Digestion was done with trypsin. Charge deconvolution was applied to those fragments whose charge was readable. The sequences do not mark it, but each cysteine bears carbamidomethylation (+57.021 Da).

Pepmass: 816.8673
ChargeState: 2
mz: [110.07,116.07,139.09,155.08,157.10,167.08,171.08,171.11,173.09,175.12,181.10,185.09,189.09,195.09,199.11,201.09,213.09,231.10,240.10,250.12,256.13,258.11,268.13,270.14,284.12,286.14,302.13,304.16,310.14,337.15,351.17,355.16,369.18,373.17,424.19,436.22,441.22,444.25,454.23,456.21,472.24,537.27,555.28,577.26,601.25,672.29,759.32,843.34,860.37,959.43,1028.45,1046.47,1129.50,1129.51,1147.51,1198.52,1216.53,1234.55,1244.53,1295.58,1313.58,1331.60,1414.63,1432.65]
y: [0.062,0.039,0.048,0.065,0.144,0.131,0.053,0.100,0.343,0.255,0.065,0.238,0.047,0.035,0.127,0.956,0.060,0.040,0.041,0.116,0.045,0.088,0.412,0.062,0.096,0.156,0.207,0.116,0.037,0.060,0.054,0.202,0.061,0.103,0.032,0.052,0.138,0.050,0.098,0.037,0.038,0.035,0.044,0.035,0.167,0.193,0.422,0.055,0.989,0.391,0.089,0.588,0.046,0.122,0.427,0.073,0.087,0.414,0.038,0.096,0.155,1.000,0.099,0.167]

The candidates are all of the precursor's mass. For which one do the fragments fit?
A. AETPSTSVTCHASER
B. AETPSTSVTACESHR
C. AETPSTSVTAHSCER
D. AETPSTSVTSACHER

Final answer: D, AETPSTSVTSACHER. Compare the matched b and y ions: 12 for A, 11 for B, 12 for C and 15 for D.

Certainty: 99%
Labelled peaks:
ion	m/z
y1	175.12
y2	304.16
y3	441.22
y4	601.25
y5	672.29
y6	759.32
y7	860.37
y8	959.43
y9	1046.47
y10	1147.51
y11	1234.55
y12	1331.60
y13	1432.65
b2	201.09
b3	302.13
y3-NH3	424.19
y7-NH3	843.34
y9-H2O	1028.45
y10-H2O	1129.51
y11-H2O	1216.53
y12-H2O	1313.58
y13-H2O	1414.63
b3-H2O	284.12
a2	173.09
PS-CO internal	157.10
PS-H2O internal	167.08
ST-H2O internal	171.08
TP-CO internal	171.11
TP-H2O internal	181.10
PS internal	185.09
ST internal	189.09
TP internal	199.11
ET-H2O internal	213.09
ET internal	231.10
TPS-H2O internal	268.13
TPS internal	286.14
PSTS internal	373.17
PSTSV internal	472.24
H immonium	110.07